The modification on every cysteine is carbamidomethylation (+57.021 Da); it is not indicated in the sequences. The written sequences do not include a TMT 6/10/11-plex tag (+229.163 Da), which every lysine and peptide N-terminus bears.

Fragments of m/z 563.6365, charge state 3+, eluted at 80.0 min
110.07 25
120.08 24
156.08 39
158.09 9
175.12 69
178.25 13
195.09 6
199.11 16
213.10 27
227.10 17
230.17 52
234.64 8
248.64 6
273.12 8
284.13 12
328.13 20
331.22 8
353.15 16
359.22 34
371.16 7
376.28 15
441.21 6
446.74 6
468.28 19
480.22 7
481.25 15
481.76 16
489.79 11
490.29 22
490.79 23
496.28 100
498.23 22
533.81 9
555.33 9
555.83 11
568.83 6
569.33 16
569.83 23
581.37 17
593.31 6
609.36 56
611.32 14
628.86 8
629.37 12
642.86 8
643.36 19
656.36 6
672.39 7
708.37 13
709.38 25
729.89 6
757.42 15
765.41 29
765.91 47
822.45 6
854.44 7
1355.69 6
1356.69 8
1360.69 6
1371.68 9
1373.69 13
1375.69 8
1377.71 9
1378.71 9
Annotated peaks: {"156.08": "y1 +H", "213.10": "y2 +G", "328.13": "y3 +D", "441.21": "y4 +L", "498.23": "y5 +G", "611.32": "y6 +L", "854.44": "y9 +GSV", "359.22": "b1 +E", "496.28": "b2 +H", "248.64": "b2^2+", "609.36": "b3 +L", "446.74": "b6^2+ +PEG", "195.09": "y2-H2O", "480.22": "y5-H2O", "593.31": "y6-H2O", "481.25": "b7-H2O^2+", "729.89": "b12-H2O^2+", "331.22": "a1", "468.28": "a2", "581.37": "a3", "284.13": "int(PEG)", "371.16": "int(PEGS)", "110.07": "immonium H", "230.17": "tag ion", "481.76": "b7-H2O^2+ iso1"}
Proposed peptides:
#1 EHLPEGSVLGLDGH: 99%
Chemical formula: C71[13C]4H118N19[15N]O24; Explained intensity: 48%; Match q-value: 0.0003; Protein match: Peptidase M24 (Dhaf_4587, B8FWU0); Protein's organism: Desulfitobacterium hafniense; Observed mass: 1687.888 Da; Peptide ends: one end was not made by the enzyme

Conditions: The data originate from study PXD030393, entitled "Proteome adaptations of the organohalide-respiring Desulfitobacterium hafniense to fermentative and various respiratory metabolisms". The material is from Desulfitobacterium hafniense DCB-2. Sample conditions: strain: DCB-2; material: cells; extract: OFF-Gel peptide fraction; fraction: 02. Protein cleavage by trypsin. MS instrument: Orbitrap Fusion Lumos | fragmentation: HCD.